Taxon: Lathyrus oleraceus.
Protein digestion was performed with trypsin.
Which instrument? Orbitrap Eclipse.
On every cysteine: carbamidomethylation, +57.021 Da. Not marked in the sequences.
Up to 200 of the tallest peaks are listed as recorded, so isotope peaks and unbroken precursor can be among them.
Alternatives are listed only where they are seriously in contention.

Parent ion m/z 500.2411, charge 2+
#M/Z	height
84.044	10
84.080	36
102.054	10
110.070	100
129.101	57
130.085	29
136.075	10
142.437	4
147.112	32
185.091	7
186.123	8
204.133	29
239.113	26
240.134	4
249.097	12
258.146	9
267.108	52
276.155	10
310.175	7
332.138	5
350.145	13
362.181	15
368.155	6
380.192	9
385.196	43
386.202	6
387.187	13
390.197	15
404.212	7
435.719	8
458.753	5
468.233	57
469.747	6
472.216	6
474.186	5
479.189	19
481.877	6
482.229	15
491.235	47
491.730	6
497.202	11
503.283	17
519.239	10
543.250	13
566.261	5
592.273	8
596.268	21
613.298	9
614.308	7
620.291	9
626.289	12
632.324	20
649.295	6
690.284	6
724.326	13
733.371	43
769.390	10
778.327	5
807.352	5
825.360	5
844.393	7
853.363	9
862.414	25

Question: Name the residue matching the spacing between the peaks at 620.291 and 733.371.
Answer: They sit 113.080 apart, and that matches leucine or isoleucine (L/I) (residue mass 113.084).

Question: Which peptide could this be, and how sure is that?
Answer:
- HELTDQEK [99%]

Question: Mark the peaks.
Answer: 147.112 is y1, 276.155 is y2, 404.212 is y3, 519.239 is y4, 620.291 is y5, 733.371 is y6, 862.414 is y7, 267.108 is b2, 380.192 is b3, 596.268 is b5, 724.326 is b6, 853.363 is b7, 129.101 is y1-H2O, 130.085 is y1-NH3, 258.146 is y2-H2O, 386.202 is y3-H2O, 387.187 is y3-NH3, 844.393 is y7-H2O, 249.097 is b2-H2O, 362.181 is b3-H2O, 239.113 is a2, 491.235 is precursor-H2O²⁺, 491.730 is precursor-NH3²⁺, 474.186 is int. TDQE, 84.044 is immonium E-H2O, 84.080 is immonium K-NH3, 102.054 is immonium E, 110.070 is immonium H

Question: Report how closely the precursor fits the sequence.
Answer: With a calculated m/z of 500.2407, the error comes to +0.8 ppm.

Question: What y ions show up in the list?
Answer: y1, y2, y3, y4, y5, y6 and y7.

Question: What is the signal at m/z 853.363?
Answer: m/z 853.363 = b7; the first 7 residues (HELTDQE), charge 1+.